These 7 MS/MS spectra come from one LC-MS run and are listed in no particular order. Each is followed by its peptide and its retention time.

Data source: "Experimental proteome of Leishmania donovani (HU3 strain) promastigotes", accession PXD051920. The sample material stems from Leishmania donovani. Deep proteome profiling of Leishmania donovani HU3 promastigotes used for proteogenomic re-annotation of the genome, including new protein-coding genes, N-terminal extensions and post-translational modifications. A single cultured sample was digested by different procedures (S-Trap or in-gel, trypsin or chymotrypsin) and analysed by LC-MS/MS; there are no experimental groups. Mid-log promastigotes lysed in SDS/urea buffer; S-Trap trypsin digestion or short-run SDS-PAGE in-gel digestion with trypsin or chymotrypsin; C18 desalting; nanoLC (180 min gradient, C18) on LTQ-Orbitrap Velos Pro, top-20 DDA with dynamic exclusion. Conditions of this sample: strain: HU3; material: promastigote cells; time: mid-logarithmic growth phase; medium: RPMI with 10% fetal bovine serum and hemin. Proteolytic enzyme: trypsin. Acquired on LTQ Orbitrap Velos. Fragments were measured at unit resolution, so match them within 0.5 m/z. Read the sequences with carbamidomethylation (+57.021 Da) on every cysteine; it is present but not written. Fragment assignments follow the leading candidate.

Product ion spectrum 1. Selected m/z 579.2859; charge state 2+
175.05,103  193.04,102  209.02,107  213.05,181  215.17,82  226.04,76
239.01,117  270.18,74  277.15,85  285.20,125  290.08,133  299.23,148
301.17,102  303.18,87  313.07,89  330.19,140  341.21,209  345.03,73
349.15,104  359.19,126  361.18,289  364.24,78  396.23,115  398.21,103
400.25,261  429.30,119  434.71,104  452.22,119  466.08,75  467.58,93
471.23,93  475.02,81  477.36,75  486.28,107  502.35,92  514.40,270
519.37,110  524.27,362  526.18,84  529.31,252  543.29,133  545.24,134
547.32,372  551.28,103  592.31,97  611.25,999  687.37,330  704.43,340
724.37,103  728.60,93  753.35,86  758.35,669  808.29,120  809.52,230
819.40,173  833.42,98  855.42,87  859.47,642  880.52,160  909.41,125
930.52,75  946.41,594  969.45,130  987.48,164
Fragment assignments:
175.05,y(1)
290.08,y(2)
299.23,b(3)
361.18,y(3)
400.25,b(4)
524.27,y(4)
529.31,b(5)-H2O
547.32,b(5)
611.25,y(5)
758.35,y(6)
859.47,y(7)
969.45,y(8)-H2O
987.48,y(8)
Call: VAQTFSYADR
Match confidence: high, 99%
Other candidates: nothing close
tR = 64.0 min

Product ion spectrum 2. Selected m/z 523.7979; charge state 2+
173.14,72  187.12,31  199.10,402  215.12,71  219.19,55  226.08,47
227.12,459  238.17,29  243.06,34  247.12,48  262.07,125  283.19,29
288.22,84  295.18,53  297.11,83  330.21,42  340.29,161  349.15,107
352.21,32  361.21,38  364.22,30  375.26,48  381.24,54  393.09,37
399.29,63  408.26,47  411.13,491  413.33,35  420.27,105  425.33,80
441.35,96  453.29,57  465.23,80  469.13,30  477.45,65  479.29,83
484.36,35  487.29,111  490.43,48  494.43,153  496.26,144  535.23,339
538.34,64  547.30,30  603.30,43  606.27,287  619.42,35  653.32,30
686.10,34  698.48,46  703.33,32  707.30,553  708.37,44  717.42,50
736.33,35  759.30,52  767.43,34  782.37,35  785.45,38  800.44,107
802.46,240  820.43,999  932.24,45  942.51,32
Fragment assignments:
199.10,a(2)
227.12,b(2)
262.07,y(2)
340.29,b(3)
349.15,y(3)
411.13,y(8)^2+
413.33,a(4)
420.27,y(4)
441.35,b(4)
484.36,a(5)
494.43,b(5)-H2O
535.23,y(5)
606.27,y(6)
698.48,b(7)
707.30,y(7)
708.37,y(7) M+1
767.43,b(8)-H2O
785.45,b(8)
802.46,y(8)-H2O
820.43,y(8)
Call: LIITADASSR
Match confidence: high, 99%
Other candidates: nothing close
tR = 66.0 min

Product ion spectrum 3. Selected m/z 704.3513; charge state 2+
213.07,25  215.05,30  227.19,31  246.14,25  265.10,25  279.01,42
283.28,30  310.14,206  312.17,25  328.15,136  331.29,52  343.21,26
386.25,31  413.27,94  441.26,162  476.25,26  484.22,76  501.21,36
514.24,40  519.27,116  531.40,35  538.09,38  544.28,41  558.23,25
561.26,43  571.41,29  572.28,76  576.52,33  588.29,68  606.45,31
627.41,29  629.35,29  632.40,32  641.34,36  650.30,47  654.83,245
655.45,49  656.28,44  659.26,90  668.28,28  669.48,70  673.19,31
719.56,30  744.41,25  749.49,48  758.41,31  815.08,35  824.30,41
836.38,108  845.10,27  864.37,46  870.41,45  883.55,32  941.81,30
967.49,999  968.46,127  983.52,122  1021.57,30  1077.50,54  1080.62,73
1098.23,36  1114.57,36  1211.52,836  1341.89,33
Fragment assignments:
227.19,y(2)-NH3
331.29,y(3)
501.21,y(5)-H2O
519.27,y(5)
544.28,a(5)
572.28,b(5)
606.45,y(11)^2+
641.34,b(6)-H2O
650.30,y(6)
654.83,y(12)^2+
659.26,b(6)
749.49,y(7)
758.41,b(7)
836.38,y(8)
983.52,y(9)
1077.50,b(10)
1114.57,y(10)
1211.52,y(11)
Call: VPPMFSVMGMSPK
Match confidence: high, 99%
Other candidates: nothing close
tR = 154.8 min

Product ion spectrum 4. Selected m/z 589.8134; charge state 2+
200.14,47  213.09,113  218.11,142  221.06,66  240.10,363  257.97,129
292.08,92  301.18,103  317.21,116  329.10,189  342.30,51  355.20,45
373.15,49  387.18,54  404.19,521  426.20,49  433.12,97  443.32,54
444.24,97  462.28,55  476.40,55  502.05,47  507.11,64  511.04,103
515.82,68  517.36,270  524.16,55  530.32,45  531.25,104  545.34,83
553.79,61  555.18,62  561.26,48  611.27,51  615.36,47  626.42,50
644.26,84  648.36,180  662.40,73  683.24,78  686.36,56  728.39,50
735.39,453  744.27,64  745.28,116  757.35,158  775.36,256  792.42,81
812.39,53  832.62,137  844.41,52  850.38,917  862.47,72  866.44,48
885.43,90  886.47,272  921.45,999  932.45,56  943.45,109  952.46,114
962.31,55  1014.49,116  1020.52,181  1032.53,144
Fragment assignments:
200.14,y(2)-H2O
218.11,y(2)
240.10,b(3)-H2O
301.18,a(4)
317.21,y(3)
329.10,b(4)
387.18,y(4)-NH3
404.19,y(4)
426.20,b(5)-H2O
444.24,b(5)
511.04,y(10)^2+
517.36,y(5)
531.25,b(6)
644.26,b(7)-H2O
648.36,y(6)
662.40,b(7)
735.39,y(7)
757.35,b(8)-H2O
775.36,b(8)
844.41,b(9)-H2O
850.38,y(8)
862.47,b(9)
921.45,y(9)
943.45,b(10)-H2O
1014.49,b(11)-H2O
1020.52,y(10)
1032.53,b(11)
Call: ASVADSMLSVAK
Match confidence: high, 99%
Other candidates: nothing close
tR = 106.7 min

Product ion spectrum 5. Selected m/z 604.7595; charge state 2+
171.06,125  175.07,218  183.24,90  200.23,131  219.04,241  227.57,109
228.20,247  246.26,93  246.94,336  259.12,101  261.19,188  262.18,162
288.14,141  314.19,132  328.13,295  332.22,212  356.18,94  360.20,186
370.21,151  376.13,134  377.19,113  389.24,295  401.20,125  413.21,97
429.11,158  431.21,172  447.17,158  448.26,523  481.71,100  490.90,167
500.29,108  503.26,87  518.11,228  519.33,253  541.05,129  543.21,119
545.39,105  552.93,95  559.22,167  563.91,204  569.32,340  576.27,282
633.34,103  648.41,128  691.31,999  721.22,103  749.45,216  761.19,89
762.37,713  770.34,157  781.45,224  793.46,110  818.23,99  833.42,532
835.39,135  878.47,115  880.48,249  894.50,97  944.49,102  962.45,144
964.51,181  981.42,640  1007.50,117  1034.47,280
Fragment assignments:
175.07,y(1)
219.04,a(2)
246.94,b(2)
288.14,y(2)
376.13,b(3)
429.11,b(4)-H2O
431.21,y(3)-NH3
447.17,b(4)
448.26,y(3)
481.71,y(8)^2+
518.11,b(5)
559.22,y(4)-NH3
576.27,y(4)
633.34,b(6)
691.31,y(5)
761.19,b(7)
762.37,y(6)
833.42,y(7)
962.45,y(8)
1034.47,b(9)
Call: DMEAADQCIR
Match confidence: high, 99%
Other candidates: nothing close
tR = 57.8 min

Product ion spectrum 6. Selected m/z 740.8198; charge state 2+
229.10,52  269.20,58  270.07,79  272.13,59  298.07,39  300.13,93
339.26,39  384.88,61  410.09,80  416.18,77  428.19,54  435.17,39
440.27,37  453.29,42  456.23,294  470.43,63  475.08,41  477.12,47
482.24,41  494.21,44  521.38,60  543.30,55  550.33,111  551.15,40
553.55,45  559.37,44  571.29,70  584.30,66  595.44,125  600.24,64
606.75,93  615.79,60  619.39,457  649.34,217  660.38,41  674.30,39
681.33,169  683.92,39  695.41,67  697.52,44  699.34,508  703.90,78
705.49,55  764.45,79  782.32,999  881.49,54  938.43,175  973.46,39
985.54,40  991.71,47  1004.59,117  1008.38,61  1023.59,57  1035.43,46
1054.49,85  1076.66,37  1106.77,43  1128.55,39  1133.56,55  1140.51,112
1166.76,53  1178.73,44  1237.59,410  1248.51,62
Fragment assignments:
410.09,b(5)-H2O
428.19,b(5)
477.12,y(4)
543.30,b(6)
600.24,b(7)
619.39,y(12)^2+
681.33,b(8)-H2O
699.34,b(8)
782.32,y(7)
881.49,y(8)
938.43,y(9)
1004.59,b(11)
1035.43,y(10)-H2O
1133.56,b(12)
1140.51,y(11)
1237.59,y(12)
1248.51,b(13)
Call: DGAPSDGVPHAEDVD
Match confidence: high, 99%
Other candidates: nothing close
tR = 67.9 min

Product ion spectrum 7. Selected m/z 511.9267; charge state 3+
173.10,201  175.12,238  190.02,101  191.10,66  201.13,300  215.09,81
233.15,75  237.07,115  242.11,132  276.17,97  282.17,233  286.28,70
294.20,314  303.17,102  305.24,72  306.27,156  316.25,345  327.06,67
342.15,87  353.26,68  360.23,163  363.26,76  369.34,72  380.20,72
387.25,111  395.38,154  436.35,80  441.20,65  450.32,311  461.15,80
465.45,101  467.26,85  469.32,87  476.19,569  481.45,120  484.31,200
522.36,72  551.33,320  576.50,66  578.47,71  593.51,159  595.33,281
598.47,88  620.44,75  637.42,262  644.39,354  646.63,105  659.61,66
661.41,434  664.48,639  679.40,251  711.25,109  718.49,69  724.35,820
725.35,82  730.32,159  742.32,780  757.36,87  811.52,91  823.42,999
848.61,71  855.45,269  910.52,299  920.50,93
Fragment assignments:
175.12,y(1)
276.17,y(4)^2+
286.28,y(2)-NH3
303.17,y(2)
450.32,y(3)
551.33,y(4)
595.33,b(5)
661.41,y(5)-H2O
679.40,y(5)
724.35,b(6)-H2O
725.35,b(6)-H2O M+1
742.32,b(6)
855.45,b(7)
Call: KYDGMFLQTFQR
Match confidence: high, 99%
Other candidates: nothing close
tR = 127.1 min